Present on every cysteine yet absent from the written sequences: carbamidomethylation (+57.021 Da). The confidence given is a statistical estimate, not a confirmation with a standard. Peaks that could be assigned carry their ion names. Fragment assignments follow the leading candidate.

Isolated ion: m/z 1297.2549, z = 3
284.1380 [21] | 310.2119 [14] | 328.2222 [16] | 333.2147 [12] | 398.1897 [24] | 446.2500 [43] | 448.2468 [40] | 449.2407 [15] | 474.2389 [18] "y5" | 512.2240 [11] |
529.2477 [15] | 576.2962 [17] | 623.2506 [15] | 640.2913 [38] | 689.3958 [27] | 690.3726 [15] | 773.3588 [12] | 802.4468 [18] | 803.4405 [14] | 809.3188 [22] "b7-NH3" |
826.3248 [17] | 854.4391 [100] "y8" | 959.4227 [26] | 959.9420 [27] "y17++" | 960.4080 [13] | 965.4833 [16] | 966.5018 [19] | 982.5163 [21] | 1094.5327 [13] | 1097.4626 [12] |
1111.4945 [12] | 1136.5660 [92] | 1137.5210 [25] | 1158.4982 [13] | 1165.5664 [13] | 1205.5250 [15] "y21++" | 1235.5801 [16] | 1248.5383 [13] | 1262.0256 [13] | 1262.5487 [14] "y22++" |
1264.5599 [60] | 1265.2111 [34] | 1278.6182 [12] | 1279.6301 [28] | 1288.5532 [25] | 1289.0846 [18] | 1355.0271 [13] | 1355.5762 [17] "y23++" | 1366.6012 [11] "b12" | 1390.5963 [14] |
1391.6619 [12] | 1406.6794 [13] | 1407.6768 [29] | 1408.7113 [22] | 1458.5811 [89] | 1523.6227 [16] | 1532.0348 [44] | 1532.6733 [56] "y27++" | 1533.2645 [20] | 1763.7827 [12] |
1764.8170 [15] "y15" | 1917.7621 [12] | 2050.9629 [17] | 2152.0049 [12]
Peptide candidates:
* DAPWNNQPDAAWNSQFEGPWN(deam)SQHEQPPWGGGQR (0.35)
* DAPWNNQPDAAWNSQFEGPWNSQHEQ(deam)PPWGGGQR (0.10)
* DAPWNNQPDAAWNSQFEGPWNSQ(deam)HEQPPWGGGQR (0.10)
Neutral mass: 3888.743 Da

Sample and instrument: Taxonomy: Homo sapiens. Sample details: strain: HK-2; material: cells; treatment: sodium oxalate. Enzymatic digestion was performed using trypsin. How were the spectra acquired? On Q Exactive, using HCD.